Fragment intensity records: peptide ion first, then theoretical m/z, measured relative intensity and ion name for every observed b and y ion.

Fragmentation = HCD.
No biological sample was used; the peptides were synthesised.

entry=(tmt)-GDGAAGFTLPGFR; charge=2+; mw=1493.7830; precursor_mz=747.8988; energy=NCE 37
175.119 -- 48 y1
287.192 -- 12 b1
322.187 -- 4 y2
379.209 -- 4 y3
402.219 -- 69 b2
459.240 -- 100 b3
476.262 -- 52 y4
530.277 -- 30 b4
589.346 -- 13 y5
601.314 -- 27 b5
658.336 -- 43 b6
690.393 -- 9 y6
805.404 -- 36 b7
837.462 -- 5 y7
894.483 -- 15 y8
906.452 -- 53 b8
965.520 -- 13 y9
1019.536 -- 27 b9
1036.557 -- 5 y10
1093.579 -- 61 y11
1173.610 -- 4 b11
1208.606 -- 7 y12
1320.679 -- 8 b12

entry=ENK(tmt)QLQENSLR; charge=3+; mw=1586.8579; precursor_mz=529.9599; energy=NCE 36
175.119 -- 22 y1
244.093 -- 5 b2
288.203 -- 4 y2
301.179 -- 5 b3++
365.208 -- 4 b4++
375.235 -- 9 y3
421.750 -- 2 b5++
489.278 -- 27 y4
601.351 -- 28 b3
618.321 -- 51 y5
672.893 -- 16 y9++
729.915 -- 2 y10++
746.379 -- 100 y6
842.493 -- 6 b5
859.463 -- 35 y7
987.522 -- 7 y8

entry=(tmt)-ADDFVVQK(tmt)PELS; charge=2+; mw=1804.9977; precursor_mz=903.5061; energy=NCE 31
301.207 -- 8 b1
416.234 -- 22 b2
445.229 -- 6 y4
531.261 -- 56 b3
678.330 -- 14 b4
681.395 -- 100 b8++
729.922 -- 4 b9++
777.398 -- 23 b5
794.443 -- 58 b10++
802.487 -- 19 y5
850.985 -- 48 b11++
876.466 -- 18 b6
930.546 -- 13 y6
1004.525 -- 12 b7
1029.614 -- 13 y7
1128.683 -- 4 y8
1275.751 -- 10 y9
1361.783 -- 3 b8
1390.778 -- 5 y10

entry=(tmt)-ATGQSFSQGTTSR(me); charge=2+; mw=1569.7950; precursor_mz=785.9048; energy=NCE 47
189.135 -- 100 y1
276.167 -- 22 y2
301.207 -- 100 b1
377.214 -- 8 y3
402.255 -- 38 b2
459.276 -- 41 b3
535.283 -- 18 y5
587.335 -- 76 b4
663.342 -- 4 y6
674.367 -- 69 b5
750.374 -- 11 y7
821.435 -- 16 b6
897.442 -- 5 y8
908.468 -- 15 b7
984.474 -- 7 y9
1169.555 -- 5 y11

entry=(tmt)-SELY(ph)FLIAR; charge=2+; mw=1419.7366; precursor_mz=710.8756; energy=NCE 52
175.119 -- 86 y1
246.156 -- 27 y2
317.202 -- 26 b1
359.240 -- 10 y3
446.245 -- 100 b2
472.324 -- 5 y4
559.329 -- 85 b3
619.393 -- 4 y5
802.359 -- 36 b4
949.427 -- 3 b5

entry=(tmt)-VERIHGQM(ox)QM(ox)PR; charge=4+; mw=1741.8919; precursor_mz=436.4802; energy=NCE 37
136.589 -- 3 y2++
175.119 -- 31 y1
272.172 -- 76 y2
288.847 -- 22 b5+++
307.695 -- 32 b3++
307.854 -- 7 b6+++
329.239 -- 6 b1
350.540 -- 19 b7+++
364.237 -- 9 b4++
399.552 -- 8 b8+++
419.207 -- 16 y3
432.766 -- 53 b5++
458.281 -- 9 b2
461.277 -- 66 b6++
525.306 -- 100 b7++
547.266 -- 11 y4
598.824 -- 13 b8++
662.853 -- 3 b9++
694.301 -- 1 y5
727.466 -- 2 b4
921.547 -- 2 b6

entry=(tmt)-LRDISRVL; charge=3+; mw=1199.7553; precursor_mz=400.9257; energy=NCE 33
132.102 -- 35 y1
231.170 -- 9 y2
250.181 -- 22 b2++
307.695 -- 68 b3++
343.254 -- 20 b1
364.237 -- 11 b4++
387.271 -- 9 y3
407.753 -- 15 b5++
429.761 -- 8 y7++
474.303 -- 100 y4
587.388 -- 38 y5
702.414 -- 23 y6

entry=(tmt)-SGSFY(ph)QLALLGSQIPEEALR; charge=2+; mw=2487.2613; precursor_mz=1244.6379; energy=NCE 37
175.119 -- 41 y1
288.203 -- 7 y2
317.202 -- 27 b1
359.240 -- 36 y3
374.224 -- 26 b2
461.256 -- 35 b3
488.283 -- 30 y4
608.324 -- 33 b4
617.325 -- 4 y5
714.378 -- 100 y6
827.462 -- 19 y7
851.354 -- 21 b5
955.521 -- 10 y8
979.412 -- 42 b6
1042.553 -- 16 y9
1092.496 -- 40 b7
1099.574 -- 65 y10
1163.534 -- 49 b8
1212.658 -- 44 y11
1276.618 -- 31 b9
1325.742 -- 33 y12
1389.702 -- 15 b10
1396.779 -- 39 y13
1446.723 -- 6 b11
1509.864 -- 18 y14
1637.922 -- 10 y15
1661.814 -- 3 b13
1774.898 -- 4 b14
1880.952 -- 3 y16

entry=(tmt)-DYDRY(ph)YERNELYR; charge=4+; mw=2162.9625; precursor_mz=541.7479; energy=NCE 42
175.119 -- 100 y1
338.182 -- 65 y2
345.197 -- 90 b1
390.198 -- 24 b4++
425.730 -- 27 y6++
451.266 -- 47 y3
490.251 -- 13 y7++
490.880 -- 17 b8+++
508.260 -- 31 b2
511.713 -- 28 b5++
514.568 -- 34 y10+++
528.894 -- 18 b9+++
571.783 -- 31 y8++
571.908 -- 34 b10+++
580.309 -- 27 y4
593.244 -- 18 b6++
607.265 -- 45 y12+++
609.603 -- 5 b11+++
623.287 -- 50 b3
657.766 -- 32 b7++
663.958 -- 11 b12+++
693.298 -- 21 y9++
694.352 -- 33 y5

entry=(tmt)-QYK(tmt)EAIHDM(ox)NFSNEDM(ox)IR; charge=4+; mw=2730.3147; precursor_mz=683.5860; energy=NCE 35
120.081 -- 11 immonium F
175.119 -- 20 y1
288.203 -- 5 y2
358.229 -- 7 b1
435.238 -- 8 y3
439.779 -- 7 b3++
443.596 -- 15 b7+++
481.938 -- 77 b8+++
504.300 -- 30 b4++
521.292 -- 2 b2
530.950 -- 21 b9+++
539.818 -- 86 b5++
550.265 -- 7 y4
568.964 -- 24 b10+++
596.361 -- 100 b6++
617.987 -- 5 b11+++
664.890 -- 22 b7++
679.308 -- 9 y5
685.012 -- 2 b13+++
722.403 -- 31 b8++
766.368 -- 2 b15+++
793.351 -- 12 y6
795.921 -- 2 b9++
827.353 -- 2 y13++
852.943 -- 4 b10++
880.383 -- 25 y7
1007.593 -- 4 b4
1027.451 -- 8 y8
1078.630 -- 3 b5
1141.494 -- 5 y9
1191.714 -- 5 b6

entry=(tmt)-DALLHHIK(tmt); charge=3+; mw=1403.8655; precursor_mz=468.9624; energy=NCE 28
313.713 -- 54 y3++
345.197 -- 13 b1
376.276 -- 100 y1
382.242 -- 9 y4++
390.234 -- 8 b5++
416.234 -- 14 b2
458.764 -- 11 b6++
489.360 -- 62 y2
515.306 -- 2 b7++
529.318 -- 45 b3
530.845 -- 2 y7++
626.419 -- 21 y3
642.402 -- 54 b4
763.478 -- 3 y4
779.461 -- 31 b5